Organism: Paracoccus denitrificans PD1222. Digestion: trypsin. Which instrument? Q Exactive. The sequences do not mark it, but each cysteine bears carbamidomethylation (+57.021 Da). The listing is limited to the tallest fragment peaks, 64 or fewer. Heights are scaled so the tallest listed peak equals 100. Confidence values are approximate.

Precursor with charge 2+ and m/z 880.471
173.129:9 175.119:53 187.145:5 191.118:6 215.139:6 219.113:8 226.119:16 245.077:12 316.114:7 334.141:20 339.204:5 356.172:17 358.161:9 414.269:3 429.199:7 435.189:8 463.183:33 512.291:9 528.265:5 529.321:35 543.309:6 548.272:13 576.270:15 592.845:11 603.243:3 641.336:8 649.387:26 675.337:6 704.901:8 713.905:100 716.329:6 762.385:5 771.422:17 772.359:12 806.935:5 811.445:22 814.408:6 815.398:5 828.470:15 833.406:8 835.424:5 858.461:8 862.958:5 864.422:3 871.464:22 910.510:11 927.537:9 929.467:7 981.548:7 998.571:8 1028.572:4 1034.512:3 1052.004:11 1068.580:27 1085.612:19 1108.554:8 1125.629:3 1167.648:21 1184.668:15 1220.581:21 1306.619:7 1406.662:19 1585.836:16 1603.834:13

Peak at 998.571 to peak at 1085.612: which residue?
A residue mass of 87.032, that of serine (S), matches the observed gap of 87.041.

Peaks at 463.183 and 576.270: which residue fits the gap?
The interval measures 113.087 and matches leucine or isoleucine (L/I), residue mass 113.084.

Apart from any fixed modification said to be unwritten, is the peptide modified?
None.

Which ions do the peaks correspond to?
{"y1 +R": 175.119, "y4 +PTR": 529.321, "y7 +GIE": 828.470, "y8 +V": 927.537, "y9 +A": 998.571, "y10 +S": 1085.612, "y10(2+)": 543.309, "y11 +V": 1184.668, "y11(2+)": 592.845, "y12(2+) +I": 649.387, "y13(2+) +E": 713.905, "y14(2+) +D": 771.422, "y15(2+) +A": 806.935, "b2 +FA": 219.113, "b3 +D": 334.141, "b4 +E": 463.183, "b5 +I": 576.270, "b6 +V": 675.337, "b8 +SA": 833.406, "b15": 1585.836, "y4-NH3": 512.291, "y5-NH3": 641.336, "y7-NH3": 811.445, "y8-NH3": 910.510, "y9-NH3": 981.548, "y10-NH3": 1068.580, "y11-NH3": 1167.648, "y13-H2O(2+)": 704.901, "b8-H2O": 815.398, "a2": 191.118, "a4": 435.189, "a5": 548.272, "prec-H2O(2+)": 871.464, "int. DE": 245.077, "int. ADE": 316.114, "int. DEI": 358.161, "int. ADEI": 429.199}

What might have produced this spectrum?
FADEIVSAVGIEPTRR
Match probability: 99%

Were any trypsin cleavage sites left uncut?
Number missed: 1, directly after R15.

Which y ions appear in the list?
y1, y4, y7, y8, y9, y10, y11, y12, y13, y14 and y15.

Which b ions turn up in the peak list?
b2, b3, b4, b5, b6, b8 and b15.

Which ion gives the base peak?
The peak at m/z 713.905 comes from y13(2+), that is, the last 13 residues (EIVSAVGIEPTRR), charge 2+.